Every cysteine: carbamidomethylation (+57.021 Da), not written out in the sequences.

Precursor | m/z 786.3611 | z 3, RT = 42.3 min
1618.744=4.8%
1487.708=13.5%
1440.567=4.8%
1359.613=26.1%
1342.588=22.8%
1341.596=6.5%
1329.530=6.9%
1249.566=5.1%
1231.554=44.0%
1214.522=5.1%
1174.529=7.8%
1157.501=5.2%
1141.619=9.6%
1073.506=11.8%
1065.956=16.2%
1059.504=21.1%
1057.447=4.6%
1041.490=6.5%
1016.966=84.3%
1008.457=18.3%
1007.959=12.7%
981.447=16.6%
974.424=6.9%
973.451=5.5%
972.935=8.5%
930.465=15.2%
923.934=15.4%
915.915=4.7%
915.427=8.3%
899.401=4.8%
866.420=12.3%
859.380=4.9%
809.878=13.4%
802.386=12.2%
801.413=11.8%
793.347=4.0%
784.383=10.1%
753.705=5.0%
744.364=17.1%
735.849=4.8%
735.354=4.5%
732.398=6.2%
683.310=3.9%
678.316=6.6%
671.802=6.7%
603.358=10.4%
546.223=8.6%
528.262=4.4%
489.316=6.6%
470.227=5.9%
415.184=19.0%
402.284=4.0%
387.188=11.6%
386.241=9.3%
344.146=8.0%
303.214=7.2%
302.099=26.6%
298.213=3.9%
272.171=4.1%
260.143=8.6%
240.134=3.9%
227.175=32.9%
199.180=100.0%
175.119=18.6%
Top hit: IIADDLMKQGDEES[+79.9663]ENSVKR
Confidence: 99%
Mods: phosphorylation on S14 | Calculated monoisotopic mass: 2356.0618 Da | Precursor error: -0.1 ppm | Bond coverage: 12 of 19 | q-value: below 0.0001 | From protein: Adenylate cyclase type 9 (Adcy9, P51830) | Protein's organism: Mus musculus | Order taken from the database: L6-M7, K8-Q9, G10-E13
Peak annotations:
175.119  y1
199.180  a2
227.175  b2
260.143  MK internal
298.213  b3
302.099  ADD internal
303.214  y2
344.146  DDL internal
402.284  y3
415.184  IADD internal
489.316  y4
528.262  b5
603.358  y5
732.398  y6
744.364  y13-H3PO4^2
753.705  p-H3PO4^3
793.347  y13^2
801.413  y7-H3PO4
809.878  y14-H3PO4^2
866.420  y15-H3PO4^2
899.401  y7
923.934  y16-H3PO4^2
930.465  y8-H3PO4
981.447  y17-H3PO4^2
1016.966  y18-H3PO4^2
1057.447  y18-NH3^2
1059.504  y9-H3PO4
1065.956  y18^2
1073.506  y19-H3PO4^2
1174.529  y10-H3PO4
1231.554  y11-H3PO4
1329.530  y11
1359.613  y12-H3PO4
1440.567  y12-NH3
1487.708  y13-H3PO4
1618.744  y14-H3PO4

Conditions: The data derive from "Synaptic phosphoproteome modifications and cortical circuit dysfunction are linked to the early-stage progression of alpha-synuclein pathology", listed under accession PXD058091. The sample is from Mus musculus. Recorded for this sample: strain: C57; material: sensorimotor cortex homogenate; treatment: alpha-synuclein preformed fibrils; time: 3 months post-injection; extract: phosphopeptide enrichment (PolyMAC). The digestion used trypsin. These are HCD spectra acquired on Orbitrap Fusion Lumos.